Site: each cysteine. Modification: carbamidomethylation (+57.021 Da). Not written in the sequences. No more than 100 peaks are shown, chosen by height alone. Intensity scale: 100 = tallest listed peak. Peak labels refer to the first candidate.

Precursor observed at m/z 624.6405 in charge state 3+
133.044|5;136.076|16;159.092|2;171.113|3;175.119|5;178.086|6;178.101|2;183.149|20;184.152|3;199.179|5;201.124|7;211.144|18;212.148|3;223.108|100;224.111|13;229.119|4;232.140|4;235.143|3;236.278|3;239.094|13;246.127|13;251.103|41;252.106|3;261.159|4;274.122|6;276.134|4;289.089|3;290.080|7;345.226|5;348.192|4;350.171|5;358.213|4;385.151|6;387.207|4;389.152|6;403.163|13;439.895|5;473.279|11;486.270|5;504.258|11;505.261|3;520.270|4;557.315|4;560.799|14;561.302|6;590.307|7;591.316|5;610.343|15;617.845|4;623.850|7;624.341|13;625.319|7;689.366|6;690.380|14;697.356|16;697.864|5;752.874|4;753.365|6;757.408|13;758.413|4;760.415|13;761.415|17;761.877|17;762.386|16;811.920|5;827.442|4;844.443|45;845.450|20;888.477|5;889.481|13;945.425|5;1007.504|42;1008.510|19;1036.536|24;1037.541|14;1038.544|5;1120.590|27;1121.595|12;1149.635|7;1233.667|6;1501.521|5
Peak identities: 223.108 a2, 844.443 y7, 1007.504 y8, 251.103 b2, 1120.590 y9, 845.450 y7 M+1, 1008.510 y8 M+1, 761.877 y12²⁺, 136.076 immonium Y, 697.356 y11²⁺, 610.343 y5, 560.799 y9²⁺, 246.127 int CL-CO, 403.163 int ECL, 224.111 a2 M+1, 757.408 y6, 1121.595 y9 M+1, 504.258 y8²⁺, 473.279 y4, 290.080 int EC, 201.124 int VE-CO, 385.151 int ECL-H2O, 389.152 int VEC, 274.122 int CL, 1233.667 y10, 753.365 y12-NH3²⁺, 561.302 y9²⁺ M+1, 175.119 y1, 350.171 b3, 345.226 y3, 133.044 immonium C(cam), 387.207 int CLL, 229.119 int VE, 232.140 y2, 758.413 y6 M+1, 752.874 y12-H2O²⁺, 252.106 b2 M+1, 171.113 int LG
Proposed peptide: SYVECLLYSFHQLGR
Confidence: almost certain, 99%
Competing matches: nothing close
PTMs: only the fixed ones
Formula: C85H126N22O24S
Explained intensity: 64%
Bond coverage: 13 of 14
Protein's organism: Homo sapiens
Order not fixed by the main ion series: S1-Y2

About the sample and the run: The sample derives from Homo sapiens. Sample details: run type: fraction series; strain: MHCC97H; material: cells; health: hepatocellular carcinoma; method: Q Exactive, data-dependent LC-MS/MS; fraction: fraction 20. Fragmentation = HCD.